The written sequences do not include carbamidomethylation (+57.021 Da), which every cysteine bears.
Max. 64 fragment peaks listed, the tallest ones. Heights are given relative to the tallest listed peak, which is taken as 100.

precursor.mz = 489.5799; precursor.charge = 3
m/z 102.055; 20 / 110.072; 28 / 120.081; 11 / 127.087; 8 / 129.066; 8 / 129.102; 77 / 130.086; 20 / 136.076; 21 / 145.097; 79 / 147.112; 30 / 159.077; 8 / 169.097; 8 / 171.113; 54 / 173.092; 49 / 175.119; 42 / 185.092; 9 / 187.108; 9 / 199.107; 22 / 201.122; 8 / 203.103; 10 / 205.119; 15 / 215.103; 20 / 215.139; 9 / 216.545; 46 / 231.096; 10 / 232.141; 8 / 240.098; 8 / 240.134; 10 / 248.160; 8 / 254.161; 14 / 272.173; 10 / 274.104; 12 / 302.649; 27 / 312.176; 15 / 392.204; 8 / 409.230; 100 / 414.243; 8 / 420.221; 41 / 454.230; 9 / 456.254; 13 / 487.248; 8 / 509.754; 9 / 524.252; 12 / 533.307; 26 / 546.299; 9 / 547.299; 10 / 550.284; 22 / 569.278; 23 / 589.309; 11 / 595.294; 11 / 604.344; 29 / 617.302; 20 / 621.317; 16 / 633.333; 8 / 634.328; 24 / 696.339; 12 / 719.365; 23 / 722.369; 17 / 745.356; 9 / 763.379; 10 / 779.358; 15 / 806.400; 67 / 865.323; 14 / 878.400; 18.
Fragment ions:
  147.11 y1
  248.16 y2
  550.28 y5
  621.32 y6
  722.37 y7
  254.16 b2
  201.12 b3^2+
  617.30 b5
  745.36 b6
  129.10 y1-H2O
  130.09 y1-NH3
  302.65 y6-NH3^2+
  589.31 a5
  102.06 imm. E
  120.08 imm. F
Putative IDs:
#1 RPFSEQTASQSTK (prob. 0.99)
Modified residues: none; Formula: C61H99N19O23; Precursor error: +1.2 ppm; Bond coverage: 8 of 12; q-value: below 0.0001; Source protein: WD repeat containing protein 59 (EmuJ_000113250, A0A087VYZ6); Location: 289-301; Species: Echinococcus multilocularis; Order not shown by the fragments: R1-P2, S4-E5, S9-S11

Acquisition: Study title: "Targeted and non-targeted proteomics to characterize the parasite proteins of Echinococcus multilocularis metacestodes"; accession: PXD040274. Sample: Echinococcus multilocularis. Sample details: material: metacestode vesicle tissue; method: nanoLC C18, Q Exactive, data-dependent label-free. Digestion: trypsin. Dissociation method: HCD.